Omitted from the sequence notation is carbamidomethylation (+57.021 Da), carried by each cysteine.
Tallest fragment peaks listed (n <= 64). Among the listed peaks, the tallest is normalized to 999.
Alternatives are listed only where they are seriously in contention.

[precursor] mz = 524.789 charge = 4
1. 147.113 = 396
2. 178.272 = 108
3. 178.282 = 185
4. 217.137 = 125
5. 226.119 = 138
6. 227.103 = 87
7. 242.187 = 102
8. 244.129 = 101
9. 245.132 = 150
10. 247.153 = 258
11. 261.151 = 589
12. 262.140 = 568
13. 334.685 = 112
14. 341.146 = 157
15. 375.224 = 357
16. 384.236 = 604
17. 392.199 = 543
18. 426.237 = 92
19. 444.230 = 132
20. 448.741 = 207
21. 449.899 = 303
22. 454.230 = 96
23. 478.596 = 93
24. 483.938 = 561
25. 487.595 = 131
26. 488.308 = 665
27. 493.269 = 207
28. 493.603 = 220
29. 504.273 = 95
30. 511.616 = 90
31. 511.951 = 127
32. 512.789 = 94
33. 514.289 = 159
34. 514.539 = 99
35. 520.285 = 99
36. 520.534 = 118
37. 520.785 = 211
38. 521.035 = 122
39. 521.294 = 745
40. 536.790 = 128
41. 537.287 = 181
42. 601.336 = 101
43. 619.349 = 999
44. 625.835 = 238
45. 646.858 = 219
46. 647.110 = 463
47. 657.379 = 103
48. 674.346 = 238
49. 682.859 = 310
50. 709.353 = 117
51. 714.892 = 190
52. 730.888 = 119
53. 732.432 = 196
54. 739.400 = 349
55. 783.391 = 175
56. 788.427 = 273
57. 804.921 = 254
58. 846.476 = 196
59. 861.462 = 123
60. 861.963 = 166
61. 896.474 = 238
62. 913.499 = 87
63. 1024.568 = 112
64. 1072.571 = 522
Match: [+43.0058]-RIAHFDLKPENIMLLDK (prob. 0.75)
Fragment annotation: 147.113 = y1 +K; 262.140 = y2 +D; 375.224 = y3 +L; 488.308 = y4 +L; 619.349 = y5 +M; 732.432 = y6 +I; 846.476 = y7 +N; 1072.571 = y9 +PE; 536.790 = y9²⁺; 657.379 = y11²⁺ +LK; 714.892 = y12²⁺ +D; 788.427 = y13²⁺ +F; 384.236 = b3 +[+43.0058]-RIA; 521.294 = b4 +H; 261.151 = b4²⁺; 334.685 = b5²⁺ +F; 783.391 = b6 +D; 392.199 = b6²⁺; 896.474 = b7 +L; 448.741 = b7²⁺; 1024.568 = b8 +K; 512.789 = b8²⁺; 625.835 = b10²⁺ +PE; 682.859 = b11²⁺ +N; 739.400 = b12²⁺ +I; 493.269 = b12³⁺; 804.921 = b13²⁺ +M; 861.462 = b14²⁺ +L; 244.129 = y2-H2O; 601.336 = y5-H2O; 504.273 = b4-NH3; 674.346 = b11-NH3²⁺; 730.888 = b12-NH3²⁺; 520.285 = precursor-H2O⁴⁺; 520.534 = precursor-NH3⁴⁺; 217.137 = internal-IM-CO; 227.103 = internal-PE; 242.187 = internal-LK; 245.132 = internal-IM; 341.146 = internal-PEN; 454.230 = internal-PENI; 493.603 = b12³⁺ isotope; 520.785 = precursor-NH3⁴⁺ isotope; 521.035 = precursor-NH3⁴⁺ 2nd isotope; 861.963 = b14²⁺ isotope

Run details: Species in the dataset: Homo sapiens and Mus musculus. Recorded for this sample: genotype: JMJD5 wild type. The digest was prepared with trypsin. Spectra were acquired by HCD fragmentation; the instrument was Orbitrap Fusion Lumos.